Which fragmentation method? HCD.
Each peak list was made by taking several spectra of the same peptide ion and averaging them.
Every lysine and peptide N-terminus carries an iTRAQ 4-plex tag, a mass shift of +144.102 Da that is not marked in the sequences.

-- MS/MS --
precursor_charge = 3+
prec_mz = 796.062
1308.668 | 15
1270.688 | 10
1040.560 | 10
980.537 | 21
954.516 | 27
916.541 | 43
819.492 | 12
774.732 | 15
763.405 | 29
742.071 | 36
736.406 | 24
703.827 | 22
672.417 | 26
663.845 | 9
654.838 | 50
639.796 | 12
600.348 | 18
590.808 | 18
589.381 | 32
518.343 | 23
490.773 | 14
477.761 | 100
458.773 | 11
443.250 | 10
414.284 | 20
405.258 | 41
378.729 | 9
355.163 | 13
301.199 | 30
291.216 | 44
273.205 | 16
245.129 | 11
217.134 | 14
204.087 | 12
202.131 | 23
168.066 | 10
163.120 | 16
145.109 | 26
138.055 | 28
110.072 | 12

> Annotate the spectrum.
tag ion at 145.109, b1 at 202.131, int(PF-CO) at 217.134, int(PF) at 245.129, a2 at 273.205, y1 at 291.216, b2 at 301.199, int(PEQ) at 355.163, b6++ at 378.729, y2 at 405.258, b3 at 414.284, b7++ at 443.250, y7-CH4SO++ at 458.773, b8-H3PO4++ at 477.761, y7++ at 490.773, y3 at 518.343, y4 at 589.381, b10-H3PO4++ at 590.808, b5 at 600.348, b10++ at 639.796, b11-H3PO4++ at 654.838, y5-CH4SO at 672.417, b11++ at 703.827, precursor-H3PO4+++ at 763.405, precursor-CH4SO+++ at 774.732, y6-CH4SO at 819.492, y7-CH4SO at 916.541, b8-H3PO4 at 954.516, y7 at 980.537, y10-CH4SO at 1270.688, b11-H3PO4 at 1308.668

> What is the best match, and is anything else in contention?
GVLADRES(ph)PEQPFM(ox)ALNK, 99%

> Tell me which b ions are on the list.
b1, b2, b3, b5, b6, b7, b10 and b11.

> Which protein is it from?
Caspase recruitment domain-containing protein 9 (Card9, A2AIV8), residues 454 to 471.

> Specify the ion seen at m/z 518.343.
The peak at m/z 518.343 is assigned to y3, which represents the last 3 residues (LNK), charge 1+.